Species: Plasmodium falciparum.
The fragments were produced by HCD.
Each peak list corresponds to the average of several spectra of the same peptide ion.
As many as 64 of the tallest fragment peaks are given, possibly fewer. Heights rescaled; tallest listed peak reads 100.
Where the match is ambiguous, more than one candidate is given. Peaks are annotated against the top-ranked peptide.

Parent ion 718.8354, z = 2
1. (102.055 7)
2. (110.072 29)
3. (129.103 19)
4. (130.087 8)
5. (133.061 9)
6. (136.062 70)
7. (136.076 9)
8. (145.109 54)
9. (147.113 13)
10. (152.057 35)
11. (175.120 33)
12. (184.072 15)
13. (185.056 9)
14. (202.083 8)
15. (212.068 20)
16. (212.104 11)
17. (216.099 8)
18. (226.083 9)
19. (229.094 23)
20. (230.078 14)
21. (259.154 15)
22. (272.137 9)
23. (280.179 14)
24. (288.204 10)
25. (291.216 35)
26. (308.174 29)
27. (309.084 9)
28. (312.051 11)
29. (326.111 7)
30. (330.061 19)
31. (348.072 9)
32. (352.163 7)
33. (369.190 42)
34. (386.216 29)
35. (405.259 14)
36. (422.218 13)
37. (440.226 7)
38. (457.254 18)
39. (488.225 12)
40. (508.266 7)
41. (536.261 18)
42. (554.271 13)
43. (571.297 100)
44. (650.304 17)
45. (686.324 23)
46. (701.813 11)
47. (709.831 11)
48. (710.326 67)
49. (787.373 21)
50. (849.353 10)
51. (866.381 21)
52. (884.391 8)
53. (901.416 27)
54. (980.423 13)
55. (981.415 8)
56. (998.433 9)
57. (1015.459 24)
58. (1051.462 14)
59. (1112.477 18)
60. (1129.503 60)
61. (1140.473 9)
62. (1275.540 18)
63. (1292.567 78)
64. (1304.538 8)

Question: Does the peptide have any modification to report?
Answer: Yes. The peptide carries the following: an iTRAQ 4-plex tag on the N-terminus.

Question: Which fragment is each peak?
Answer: Y immonium = 136.076, cleaved tag = 145.109, y1 = 175.120, internal-DN-CO = 202.083, internal-PN = 212.104, internal-NT = 216.099, internal-NN = 229.094, internal-DN = 230.078, y2-NH3 = 272.137, a1 = 280.179, b1 = 308.174, y3-NH3 = 369.190, y3 = 386.216, b2 = 422.218, y4-NH3 = 440.226, y4 = 457.254, a3 = 508.266, b3 = 536.261, y5-NH3 = 554.271, y5 = 571.297, b4 = 650.304, y6 = 686.324, parent-H2O^2+ = 709.831, parent-NH3^2+ = 710.326, y7 = 787.373, b6-NH3 = 849.353, b6 = 866.381, y8-NH3 = 884.391, y8 = 901.416, b7 = 980.423, b7 13C = 981.415, y9-NH3 = 998.433, y9 = 1015.459, b8 = 1051.462, y10-NH3 = 1112.477, y10 = 1129.503

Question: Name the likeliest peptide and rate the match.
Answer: [iTRAQ4plex]-YNNNTDNAPNR
Certainty: 99%

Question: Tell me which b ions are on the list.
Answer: b1, b2, b3, b4, b6, b7 and b8.

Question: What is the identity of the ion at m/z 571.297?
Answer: The ion y5 gives the peak at m/z 571.297; it corresponds to the last 5 residues (NAPNR), charge 1+.

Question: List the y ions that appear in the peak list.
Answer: y1, y3, y4, y5, y6, y7, y8, y9 and y10.